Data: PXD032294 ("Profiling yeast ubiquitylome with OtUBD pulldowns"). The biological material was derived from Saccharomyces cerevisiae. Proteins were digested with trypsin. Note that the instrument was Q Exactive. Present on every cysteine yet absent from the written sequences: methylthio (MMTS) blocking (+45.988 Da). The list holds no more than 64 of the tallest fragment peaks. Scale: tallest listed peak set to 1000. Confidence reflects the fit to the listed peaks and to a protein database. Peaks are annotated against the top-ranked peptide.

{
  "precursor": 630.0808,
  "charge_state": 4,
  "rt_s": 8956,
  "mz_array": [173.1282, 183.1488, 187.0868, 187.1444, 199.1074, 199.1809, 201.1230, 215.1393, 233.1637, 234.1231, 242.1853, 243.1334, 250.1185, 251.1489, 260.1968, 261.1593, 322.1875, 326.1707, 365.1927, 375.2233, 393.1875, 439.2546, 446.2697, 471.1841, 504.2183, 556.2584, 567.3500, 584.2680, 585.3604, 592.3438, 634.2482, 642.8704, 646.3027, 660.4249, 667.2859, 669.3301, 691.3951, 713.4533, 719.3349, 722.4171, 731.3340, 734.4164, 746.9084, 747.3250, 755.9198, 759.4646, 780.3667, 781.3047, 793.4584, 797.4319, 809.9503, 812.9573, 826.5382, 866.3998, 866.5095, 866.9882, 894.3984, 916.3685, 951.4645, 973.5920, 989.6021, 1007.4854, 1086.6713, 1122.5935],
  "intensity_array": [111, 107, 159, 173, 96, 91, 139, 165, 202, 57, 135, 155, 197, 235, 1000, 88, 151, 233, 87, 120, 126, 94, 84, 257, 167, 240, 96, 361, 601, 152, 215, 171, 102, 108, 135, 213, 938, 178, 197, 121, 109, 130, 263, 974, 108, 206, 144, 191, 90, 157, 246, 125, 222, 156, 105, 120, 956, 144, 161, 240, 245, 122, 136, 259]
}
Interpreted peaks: 260.1968 -> y2 +LK, 375.2233 -> y3 +D, 585.3604 -> y5 +PL, 713.4533 -> y6 +K, 826.5382 -> y7 +L, 989.6021 -> y8 +Y, 592.3438 -> y10^2+ +GH, 642.8704 -> y11^2+ +T, 691.3951 -> y12^2+ +P, 755.9198 -> y13^2+ +E, 251.1489 -> b2 +IH, 322.1875 -> b3 +A, 471.1841 -> b4 +C, 584.2680 -> b5 +L, 747.3250 -> b6 +Y, 894.3984 -> b7 +F, 1007.4854 -> b8 +I, 242.1853 -> y2-H2O, 567.3500 -> y5-H2O, 746.9084 -> y13-H2O^2+, 719.3349 -> a6, 866.3998 -> a7, 199.1074 -> internal PT, 215.1393 -> internal IE-CO, 233.1637 -> internal FI-CO, 243.1334 -> internal IE, 261.1593 -> internal FI, 326.1707 -> internal PLD, 393.1875 -> internal PTGH, 439.2546 -> internal PLDL, 669.3301 -> internal PTGHYL
What it could be:
1) IHACLYFIEPTGHYLKPLDLK - 99%
Chemical formula: C119H181N27O29S2; Precursor mass error: -0.8 ppm; Cleavages seen: 16 of 20; Protein match: Cell division control protein 3 (CDC3, P32457); Residues: 250-270; Organism: Saccharomyces cerevisiae; Residues whose order the peaks leave open: I1-H2, G12-H13, P17-L18, L20-K21